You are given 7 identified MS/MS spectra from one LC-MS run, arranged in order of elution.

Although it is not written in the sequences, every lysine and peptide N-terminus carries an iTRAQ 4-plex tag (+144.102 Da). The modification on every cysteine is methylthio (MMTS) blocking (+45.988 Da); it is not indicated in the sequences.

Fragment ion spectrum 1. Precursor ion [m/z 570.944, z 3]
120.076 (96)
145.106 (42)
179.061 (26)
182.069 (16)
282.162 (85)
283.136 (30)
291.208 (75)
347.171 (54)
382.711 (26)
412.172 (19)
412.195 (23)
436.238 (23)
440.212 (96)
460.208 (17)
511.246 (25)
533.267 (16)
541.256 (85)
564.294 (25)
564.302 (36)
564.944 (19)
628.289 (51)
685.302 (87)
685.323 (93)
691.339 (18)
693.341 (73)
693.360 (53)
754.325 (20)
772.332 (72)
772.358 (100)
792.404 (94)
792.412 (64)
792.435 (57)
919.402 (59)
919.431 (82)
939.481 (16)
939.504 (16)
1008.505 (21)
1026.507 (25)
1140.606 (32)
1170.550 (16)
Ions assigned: 440.212 y2; 541.256 y3; 628.289 y4; 685.323 y5; 772.358 y6; 919.402 y7; 460.208 y7(2+); 436.238 b3; 564.302 b4; 693.341 b5; 347.171 b5(2+); 792.412 b6; 939.481 b7; 1026.507 b8; 1170.550 b10; 754.325 y6-H2O; 1008.505 b8-H2O; 533.267 b9-H2O(2+); 564.944 parent-H2O(3+); 283.136 PGQ internal; 511.246 PGQEV internal
Putative peptide: HPGQEVFSGSTCK
Est. probability: 99%
PTMs: only the fixed ones | Share of listed intensity explained: 50%

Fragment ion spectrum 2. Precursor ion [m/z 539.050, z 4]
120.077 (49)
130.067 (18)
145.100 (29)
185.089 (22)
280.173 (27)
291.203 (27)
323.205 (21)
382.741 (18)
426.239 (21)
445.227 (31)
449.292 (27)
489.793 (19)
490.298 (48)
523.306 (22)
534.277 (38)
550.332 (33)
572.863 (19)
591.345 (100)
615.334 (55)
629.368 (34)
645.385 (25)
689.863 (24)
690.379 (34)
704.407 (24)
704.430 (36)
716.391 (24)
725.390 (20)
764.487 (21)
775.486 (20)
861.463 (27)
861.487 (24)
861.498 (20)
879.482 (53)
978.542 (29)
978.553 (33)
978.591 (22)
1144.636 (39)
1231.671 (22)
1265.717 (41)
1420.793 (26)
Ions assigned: 490.298 y4; 591.345 y5; 704.430 y6; 645.385 b4; 323.205 b4(2+); 879.482 b6; 978.553 b7; 489.793 b7(2+); 689.863 b11(2+); 725.390 b12(2+); 861.487 b6-H2O; 1144.636 b9-H2O; 1231.671 b10-H2O; 716.391 b12-H2O(2+)
Putative peptide: KGGNFSVPSSEALTTTLR
Est. probability: 90%
PTMs: only the fixed ones | Share of listed intensity explained: 40%

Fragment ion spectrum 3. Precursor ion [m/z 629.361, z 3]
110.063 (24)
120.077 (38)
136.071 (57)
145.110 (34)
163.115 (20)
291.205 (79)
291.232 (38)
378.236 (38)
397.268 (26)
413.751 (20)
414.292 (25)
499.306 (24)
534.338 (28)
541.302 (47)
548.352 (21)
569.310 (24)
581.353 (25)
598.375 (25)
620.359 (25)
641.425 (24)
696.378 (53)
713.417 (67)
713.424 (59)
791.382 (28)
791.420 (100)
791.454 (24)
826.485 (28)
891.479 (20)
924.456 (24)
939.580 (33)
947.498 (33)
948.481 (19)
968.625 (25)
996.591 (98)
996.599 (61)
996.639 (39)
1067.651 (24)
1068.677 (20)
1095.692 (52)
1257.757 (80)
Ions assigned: 541.302 y3; 791.420 y5; 947.498 y7; 414.292 b2; 598.375 b4; 713.417 b5; 826.485 b6; 413.751 b6(2+); 939.580 b7; 996.599 b8; 397.268 b2-NH3; 581.353 b4-NH3; 696.378 b5-NH3; 145.110 intact tag
Putative peptide: LRPSDLLGVYSYSK
Est. probability: 99%
PTMs: only the fixed ones | Share of listed intensity explained: 38%

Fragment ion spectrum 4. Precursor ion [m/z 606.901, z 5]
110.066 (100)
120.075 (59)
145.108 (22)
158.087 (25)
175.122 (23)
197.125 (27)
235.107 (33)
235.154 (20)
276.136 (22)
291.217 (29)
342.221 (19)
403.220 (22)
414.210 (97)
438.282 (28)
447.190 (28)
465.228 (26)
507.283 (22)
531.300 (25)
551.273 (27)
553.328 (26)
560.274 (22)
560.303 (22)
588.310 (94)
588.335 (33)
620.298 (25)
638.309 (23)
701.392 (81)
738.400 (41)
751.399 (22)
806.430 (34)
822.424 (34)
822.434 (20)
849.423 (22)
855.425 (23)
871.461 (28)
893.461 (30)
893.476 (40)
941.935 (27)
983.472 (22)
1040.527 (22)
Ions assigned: 175.122 y1; 588.310 y5; 701.392 y6; 414.210 b3; 551.273 b4; 276.136 b4(2+); 638.309 b5; 751.399 b6; 822.424 b7; 893.461 b8; 1040.527 b9; 855.425 b15(2+); 871.461 y8-CH4SO; 620.298 b5-H2O; 145.108 intact tag
Putative peptide: GPDHSLAAFSGHM[+15.9949]QLGDTLSM[+15.9949]LGQIDR
Est. probability: 90%
PTMs: oxidation on M13 and oxidation on M21 | Share of listed intensity explained: 43%

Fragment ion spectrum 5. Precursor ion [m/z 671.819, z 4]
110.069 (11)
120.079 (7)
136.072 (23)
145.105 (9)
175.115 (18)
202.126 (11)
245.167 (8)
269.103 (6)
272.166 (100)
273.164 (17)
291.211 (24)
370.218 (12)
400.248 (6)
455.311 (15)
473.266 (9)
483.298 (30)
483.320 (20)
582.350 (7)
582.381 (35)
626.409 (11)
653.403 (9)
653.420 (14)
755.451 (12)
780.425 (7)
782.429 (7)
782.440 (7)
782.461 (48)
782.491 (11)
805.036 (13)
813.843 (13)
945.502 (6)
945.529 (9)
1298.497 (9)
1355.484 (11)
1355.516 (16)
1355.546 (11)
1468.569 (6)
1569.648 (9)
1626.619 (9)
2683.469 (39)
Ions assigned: 1569.648 y14; 813.843 y15(2+); 273.164 b2; 370.218 b3; 483.298 b4; 582.381 b5; 653.403 b6; 782.461 b7; 945.529 b8; 805.036 b22(3+); 455.311 a4; 110.069 Imm-H
Putative peptide: GAPIVAEYLGGAVNCDAHHMTDPR
Est. probability: 90%
PTMs: only the fixed ones | Share of listed intensity explained: 34%

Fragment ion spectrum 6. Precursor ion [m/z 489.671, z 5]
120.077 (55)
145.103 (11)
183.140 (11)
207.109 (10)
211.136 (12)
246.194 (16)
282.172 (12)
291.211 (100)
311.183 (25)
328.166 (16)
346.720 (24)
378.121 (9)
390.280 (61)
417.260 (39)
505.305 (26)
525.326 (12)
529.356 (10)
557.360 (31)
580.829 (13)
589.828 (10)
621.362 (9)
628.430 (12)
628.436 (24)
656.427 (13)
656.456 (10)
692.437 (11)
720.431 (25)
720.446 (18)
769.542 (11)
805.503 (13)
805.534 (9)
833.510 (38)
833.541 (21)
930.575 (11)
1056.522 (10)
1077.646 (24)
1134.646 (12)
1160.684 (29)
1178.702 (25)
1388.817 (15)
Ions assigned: 291.211 y1; 390.280 y2; 505.305 y3; 1056.522 y8; 621.362 b3; 311.183 b3(2+); 720.431 b4; 833.510 b5; 417.260 b5(2+); 930.575 b6; 1077.646 b7; 1178.702 b8; 1388.817 b10; 557.360 b3-CH4SO; 656.427 b4-CH4SO; 1160.684 b8-H2O; 580.829 b8-H2O(2+); 692.437 a4
Putative peptide: KGM[+15.9949]VLPFTPLAMSFDDVK
Est. probability: 99%
PTMs: oxidation on M3 | Share of listed intensity explained: 60%

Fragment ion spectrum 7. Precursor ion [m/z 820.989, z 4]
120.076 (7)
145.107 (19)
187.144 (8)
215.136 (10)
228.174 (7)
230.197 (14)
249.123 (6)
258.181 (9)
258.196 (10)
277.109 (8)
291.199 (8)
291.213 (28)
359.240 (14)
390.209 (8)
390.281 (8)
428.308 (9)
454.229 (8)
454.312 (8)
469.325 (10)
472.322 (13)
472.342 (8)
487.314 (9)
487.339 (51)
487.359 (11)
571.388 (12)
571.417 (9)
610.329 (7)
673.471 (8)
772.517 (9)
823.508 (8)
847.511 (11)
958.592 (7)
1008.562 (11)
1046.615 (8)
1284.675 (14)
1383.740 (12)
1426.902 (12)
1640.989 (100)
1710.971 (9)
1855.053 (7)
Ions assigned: 291.213 y1; 390.281 y2; 487.339 y3; 772.517 y6; 1426.902 y11; 258.196 b1; 359.240 b2; 472.322 b3; 571.388 b4; 847.511 b6; 1855.053 b16; 469.325 y3-H2O; 454.312 b3-H2O; 230.197 a1; 454.229 PIAGD internal
Putative peptide: LTLVFEIVADRPIAGDKPVGEVSVPVK
Est. probability: 90%
PTMs: only the fixed ones | Share of listed intensity explained: 40%

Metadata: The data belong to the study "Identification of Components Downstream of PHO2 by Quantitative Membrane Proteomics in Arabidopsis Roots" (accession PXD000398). The specimen is from Arabidopsis thaliana. Cleaved with trypsin. Measured on TripleTOF 5600.